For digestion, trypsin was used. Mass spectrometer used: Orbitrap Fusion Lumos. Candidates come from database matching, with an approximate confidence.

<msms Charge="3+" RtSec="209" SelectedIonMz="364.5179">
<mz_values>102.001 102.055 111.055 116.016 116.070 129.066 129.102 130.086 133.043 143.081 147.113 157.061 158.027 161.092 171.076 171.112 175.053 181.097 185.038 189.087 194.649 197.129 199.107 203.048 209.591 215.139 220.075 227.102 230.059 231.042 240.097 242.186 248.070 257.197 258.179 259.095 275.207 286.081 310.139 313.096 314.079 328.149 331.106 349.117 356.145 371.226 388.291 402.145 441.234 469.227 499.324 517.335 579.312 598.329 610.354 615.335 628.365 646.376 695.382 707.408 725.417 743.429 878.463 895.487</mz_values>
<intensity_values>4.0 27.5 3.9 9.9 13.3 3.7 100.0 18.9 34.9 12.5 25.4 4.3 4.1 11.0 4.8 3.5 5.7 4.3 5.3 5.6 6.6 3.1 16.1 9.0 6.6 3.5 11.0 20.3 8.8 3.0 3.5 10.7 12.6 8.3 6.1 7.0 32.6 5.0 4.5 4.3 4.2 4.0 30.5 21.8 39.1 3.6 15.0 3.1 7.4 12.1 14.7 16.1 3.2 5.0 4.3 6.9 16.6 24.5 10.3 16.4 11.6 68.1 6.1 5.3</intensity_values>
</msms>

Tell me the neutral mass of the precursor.
Evaluating 3 × (m/z − 1.00728) gives 1090.532 Da.

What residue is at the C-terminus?
Lysine, written K.

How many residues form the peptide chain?
Length: 9 residues.

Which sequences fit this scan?
C[Carbamidomethyl]STPEEIKK [firm]

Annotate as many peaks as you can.
Imm-E 102.055; y1-H2O 129.102; y1-NH3 130.086; a1 133.043; y1 147.113; int. ST-CO 161.092; int. ST-H2O 171.076; int. TP-CO 171.112; int. TP-H2O 181.097; int. ST 189.087; y3++ 194.649; int. TP 199.107; a2 220.075; int. PE 227.102; b2-H2O 230.059; int. IK 242.186; b2 248.070; y2-H2O 257.197; y2-NH3 258.179; int. EE 259.095; y2 275.207; int. TPE-H2O 310.139; int. TPE 328.149; b3-H2O 331.106; b3 349.117; int. PEE 356.145; int. EIK 371.226; y3 388.291; int. PEEI 469.227; y4-H2O 499.324; y4 517.335; y5-H2O 628.365; y5 646.376; y6-H2O 725.417; y6 743.429

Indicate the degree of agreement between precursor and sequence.
Error in ppm: -0.9 (calculated m/z 364.5182).